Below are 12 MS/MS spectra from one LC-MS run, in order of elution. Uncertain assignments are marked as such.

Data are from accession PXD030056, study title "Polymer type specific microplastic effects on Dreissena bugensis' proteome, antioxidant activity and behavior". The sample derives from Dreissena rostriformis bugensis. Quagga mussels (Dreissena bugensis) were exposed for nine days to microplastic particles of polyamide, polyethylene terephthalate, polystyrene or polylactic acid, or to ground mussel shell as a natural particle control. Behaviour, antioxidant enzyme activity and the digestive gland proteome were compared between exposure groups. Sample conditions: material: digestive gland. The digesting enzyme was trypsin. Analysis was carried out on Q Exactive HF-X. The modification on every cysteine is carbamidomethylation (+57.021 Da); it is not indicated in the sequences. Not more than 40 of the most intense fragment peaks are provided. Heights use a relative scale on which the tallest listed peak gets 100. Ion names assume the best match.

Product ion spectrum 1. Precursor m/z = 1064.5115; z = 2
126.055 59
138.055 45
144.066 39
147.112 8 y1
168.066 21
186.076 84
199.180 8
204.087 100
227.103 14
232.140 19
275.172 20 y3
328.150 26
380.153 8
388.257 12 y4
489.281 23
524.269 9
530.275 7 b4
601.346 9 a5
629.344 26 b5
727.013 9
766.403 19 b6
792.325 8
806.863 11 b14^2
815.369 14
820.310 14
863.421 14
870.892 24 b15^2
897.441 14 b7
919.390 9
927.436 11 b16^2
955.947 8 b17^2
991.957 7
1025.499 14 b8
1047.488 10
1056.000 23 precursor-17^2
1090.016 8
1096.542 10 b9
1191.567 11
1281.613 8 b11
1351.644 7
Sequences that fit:
1. MREIVHMQAGQCGNQIGAK [99%]

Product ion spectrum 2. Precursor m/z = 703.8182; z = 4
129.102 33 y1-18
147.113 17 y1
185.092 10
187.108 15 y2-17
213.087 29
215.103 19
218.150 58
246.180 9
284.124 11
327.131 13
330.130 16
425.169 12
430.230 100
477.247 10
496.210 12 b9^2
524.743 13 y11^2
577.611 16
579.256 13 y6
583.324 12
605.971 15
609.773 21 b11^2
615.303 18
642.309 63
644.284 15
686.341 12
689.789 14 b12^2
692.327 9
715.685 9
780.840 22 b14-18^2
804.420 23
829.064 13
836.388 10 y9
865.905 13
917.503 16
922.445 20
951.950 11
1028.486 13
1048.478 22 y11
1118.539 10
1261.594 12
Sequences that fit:
1. TNHHGHSGYLNCVTVSPDGSLCASGGK [90%]

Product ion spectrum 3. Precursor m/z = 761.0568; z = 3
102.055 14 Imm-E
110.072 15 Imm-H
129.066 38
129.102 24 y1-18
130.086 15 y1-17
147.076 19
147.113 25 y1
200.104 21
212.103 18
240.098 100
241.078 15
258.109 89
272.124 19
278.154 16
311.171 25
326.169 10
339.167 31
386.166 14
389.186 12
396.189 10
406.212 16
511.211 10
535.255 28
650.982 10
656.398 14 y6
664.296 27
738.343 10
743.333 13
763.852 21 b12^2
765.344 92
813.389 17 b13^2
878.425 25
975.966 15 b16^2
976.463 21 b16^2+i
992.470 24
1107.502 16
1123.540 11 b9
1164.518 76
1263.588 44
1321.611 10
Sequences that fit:
1. LDRETEELHHEHVPLDLAK [90%]

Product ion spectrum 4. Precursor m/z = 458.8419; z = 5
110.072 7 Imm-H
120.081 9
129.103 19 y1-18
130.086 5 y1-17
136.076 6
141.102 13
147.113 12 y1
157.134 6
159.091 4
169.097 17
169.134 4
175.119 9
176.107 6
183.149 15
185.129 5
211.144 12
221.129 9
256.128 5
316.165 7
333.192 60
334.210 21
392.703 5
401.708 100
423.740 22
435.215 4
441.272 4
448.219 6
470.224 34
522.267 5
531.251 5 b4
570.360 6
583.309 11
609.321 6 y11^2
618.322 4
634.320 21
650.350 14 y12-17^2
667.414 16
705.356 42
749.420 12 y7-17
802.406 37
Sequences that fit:
1. CKELGALAMVHAENGHLIAQK [60%]

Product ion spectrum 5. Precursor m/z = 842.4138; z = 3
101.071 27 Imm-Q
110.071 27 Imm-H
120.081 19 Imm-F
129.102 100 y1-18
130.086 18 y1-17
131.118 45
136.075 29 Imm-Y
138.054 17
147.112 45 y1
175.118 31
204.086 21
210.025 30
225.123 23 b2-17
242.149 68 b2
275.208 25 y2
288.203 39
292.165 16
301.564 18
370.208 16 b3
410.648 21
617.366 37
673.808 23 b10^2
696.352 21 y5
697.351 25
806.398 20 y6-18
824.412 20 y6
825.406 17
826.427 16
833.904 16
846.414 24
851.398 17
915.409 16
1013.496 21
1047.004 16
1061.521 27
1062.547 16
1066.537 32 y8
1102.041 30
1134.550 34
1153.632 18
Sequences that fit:
1. LQQFFNHHM(ox)FILEQEEYKK [90%]

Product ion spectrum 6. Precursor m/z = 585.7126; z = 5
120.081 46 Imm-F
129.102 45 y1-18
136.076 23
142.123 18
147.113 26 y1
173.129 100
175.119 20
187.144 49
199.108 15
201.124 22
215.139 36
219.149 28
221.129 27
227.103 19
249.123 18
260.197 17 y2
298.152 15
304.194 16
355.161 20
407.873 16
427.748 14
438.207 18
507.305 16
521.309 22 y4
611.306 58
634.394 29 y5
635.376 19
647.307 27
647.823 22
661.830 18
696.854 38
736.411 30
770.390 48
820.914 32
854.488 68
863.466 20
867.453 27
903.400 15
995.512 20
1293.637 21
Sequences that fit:
1. KIEPELTGKDPVSTHDASTNGLINFIK [60%]
Apparently also in the isolation window: SLYEHCIITPEQMTQGFKR (4+), giving y1 175.119, b2 201.124, y4 507.305, y6 736.411, y7 867.453, b7 903.400, y8 995.512

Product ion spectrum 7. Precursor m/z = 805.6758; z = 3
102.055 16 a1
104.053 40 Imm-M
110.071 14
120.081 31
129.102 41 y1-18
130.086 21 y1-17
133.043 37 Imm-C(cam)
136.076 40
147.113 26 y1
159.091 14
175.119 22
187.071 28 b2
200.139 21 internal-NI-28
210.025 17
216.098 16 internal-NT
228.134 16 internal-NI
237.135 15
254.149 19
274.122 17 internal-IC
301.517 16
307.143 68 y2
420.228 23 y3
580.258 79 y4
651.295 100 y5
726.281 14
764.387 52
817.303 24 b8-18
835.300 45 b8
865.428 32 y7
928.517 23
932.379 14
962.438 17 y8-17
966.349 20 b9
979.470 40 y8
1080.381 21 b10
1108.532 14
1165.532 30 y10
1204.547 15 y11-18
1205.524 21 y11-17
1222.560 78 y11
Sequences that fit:
1. EGICGSCAMNIGGENTLACLCK [99%]

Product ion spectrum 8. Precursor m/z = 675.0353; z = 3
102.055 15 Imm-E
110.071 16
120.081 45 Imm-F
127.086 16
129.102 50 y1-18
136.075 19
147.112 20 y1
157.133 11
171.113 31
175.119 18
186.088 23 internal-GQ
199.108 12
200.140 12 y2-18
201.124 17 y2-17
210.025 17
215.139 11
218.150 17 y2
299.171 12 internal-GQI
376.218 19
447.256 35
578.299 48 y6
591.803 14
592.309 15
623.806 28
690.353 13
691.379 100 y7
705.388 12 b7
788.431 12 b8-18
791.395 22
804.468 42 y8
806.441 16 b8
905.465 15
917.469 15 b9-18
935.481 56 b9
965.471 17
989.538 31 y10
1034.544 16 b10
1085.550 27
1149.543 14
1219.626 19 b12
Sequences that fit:
1. KIAFTGSTEVGQIIM(ox)AAAAK [90%]

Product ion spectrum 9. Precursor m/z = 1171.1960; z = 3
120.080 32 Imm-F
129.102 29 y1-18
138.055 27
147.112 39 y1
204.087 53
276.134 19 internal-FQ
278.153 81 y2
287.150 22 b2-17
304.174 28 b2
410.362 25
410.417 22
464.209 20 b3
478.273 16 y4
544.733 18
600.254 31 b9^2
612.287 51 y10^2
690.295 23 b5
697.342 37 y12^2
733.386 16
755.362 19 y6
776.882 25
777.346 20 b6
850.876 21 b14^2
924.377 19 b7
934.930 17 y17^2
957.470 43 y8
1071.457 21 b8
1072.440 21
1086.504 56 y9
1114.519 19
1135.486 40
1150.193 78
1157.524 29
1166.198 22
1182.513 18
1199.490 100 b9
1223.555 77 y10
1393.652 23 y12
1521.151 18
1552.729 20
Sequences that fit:
1. FRCPESM(ox)FQPSFLGMESAGIHETTYNSIMK [99%]

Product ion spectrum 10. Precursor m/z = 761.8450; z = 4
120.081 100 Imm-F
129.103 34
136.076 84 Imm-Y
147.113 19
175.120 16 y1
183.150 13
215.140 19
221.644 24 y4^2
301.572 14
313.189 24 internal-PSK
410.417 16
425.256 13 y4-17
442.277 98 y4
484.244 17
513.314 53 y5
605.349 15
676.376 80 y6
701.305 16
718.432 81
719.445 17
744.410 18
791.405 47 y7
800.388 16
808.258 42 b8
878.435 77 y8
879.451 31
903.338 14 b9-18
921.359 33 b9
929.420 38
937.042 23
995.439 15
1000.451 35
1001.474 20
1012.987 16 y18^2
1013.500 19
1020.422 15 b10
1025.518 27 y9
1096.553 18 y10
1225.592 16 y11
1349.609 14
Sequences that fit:
1. SGDACMADLVPSKPMCVEAFSDYAPLGR [90%]

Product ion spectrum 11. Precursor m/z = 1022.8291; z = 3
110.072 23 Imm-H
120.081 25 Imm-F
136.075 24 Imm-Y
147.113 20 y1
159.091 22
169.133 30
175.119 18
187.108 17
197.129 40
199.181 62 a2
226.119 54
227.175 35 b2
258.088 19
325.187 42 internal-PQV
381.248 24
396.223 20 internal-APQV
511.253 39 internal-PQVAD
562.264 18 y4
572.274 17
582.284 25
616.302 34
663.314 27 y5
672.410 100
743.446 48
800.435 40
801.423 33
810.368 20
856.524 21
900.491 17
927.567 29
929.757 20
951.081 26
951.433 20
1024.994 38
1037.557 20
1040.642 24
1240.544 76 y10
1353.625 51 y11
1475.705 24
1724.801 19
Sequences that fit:
1. LLEMNLM(ox)SAPQVADAILGNQMFTHYDK [50%]
2. LLEM(ox)NLMSAPQVADAILGNQMFTHYDK [40%]
The fragments leave the site open.

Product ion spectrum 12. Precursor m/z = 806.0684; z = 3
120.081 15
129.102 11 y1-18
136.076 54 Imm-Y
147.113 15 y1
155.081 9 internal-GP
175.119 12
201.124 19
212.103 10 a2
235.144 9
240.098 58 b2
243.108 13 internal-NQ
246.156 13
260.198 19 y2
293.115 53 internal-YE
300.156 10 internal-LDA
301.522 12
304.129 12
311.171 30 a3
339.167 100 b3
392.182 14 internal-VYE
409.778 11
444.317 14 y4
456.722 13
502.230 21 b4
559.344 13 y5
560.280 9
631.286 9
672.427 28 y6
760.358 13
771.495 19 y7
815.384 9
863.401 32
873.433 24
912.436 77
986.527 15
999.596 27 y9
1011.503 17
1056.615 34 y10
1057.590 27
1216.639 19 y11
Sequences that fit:
1. (pyro)-QQVYEVDLNQCGPMVLDALIK [99%]